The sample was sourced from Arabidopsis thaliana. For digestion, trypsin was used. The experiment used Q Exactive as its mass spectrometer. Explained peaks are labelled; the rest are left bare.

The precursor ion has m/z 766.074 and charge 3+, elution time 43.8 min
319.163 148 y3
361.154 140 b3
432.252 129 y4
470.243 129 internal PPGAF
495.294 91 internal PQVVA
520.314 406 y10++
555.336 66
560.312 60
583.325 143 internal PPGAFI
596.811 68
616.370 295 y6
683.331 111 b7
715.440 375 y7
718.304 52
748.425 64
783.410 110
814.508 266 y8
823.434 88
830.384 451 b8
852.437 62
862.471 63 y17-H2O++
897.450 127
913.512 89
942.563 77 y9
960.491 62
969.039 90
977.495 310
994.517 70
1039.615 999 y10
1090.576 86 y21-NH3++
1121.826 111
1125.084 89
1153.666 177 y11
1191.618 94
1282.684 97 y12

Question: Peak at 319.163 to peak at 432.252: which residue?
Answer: They sit 113.089 apart, and that matches leucine or isoleucine (L/I) (residue mass 113.084).

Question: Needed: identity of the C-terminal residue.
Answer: K, that is, lysine.

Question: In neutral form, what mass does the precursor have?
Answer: 2295.200 Da, i.e. (m/z − 1.00728) × 3.

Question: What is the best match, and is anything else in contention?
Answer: VNM[+15.9949]PPGAFIAENPQVVALLDGK
Estimated confidence: secure

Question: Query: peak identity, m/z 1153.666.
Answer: m/z 1153.666 is y11: the last 11 residues (NPQVVALLDGK), charge 1+.

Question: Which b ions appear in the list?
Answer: b3, b7 and b8.

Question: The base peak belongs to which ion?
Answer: The signal at m/z 1039.615 is annotated y10: the last 10 residues (PQVVALLDGK), charge 1+.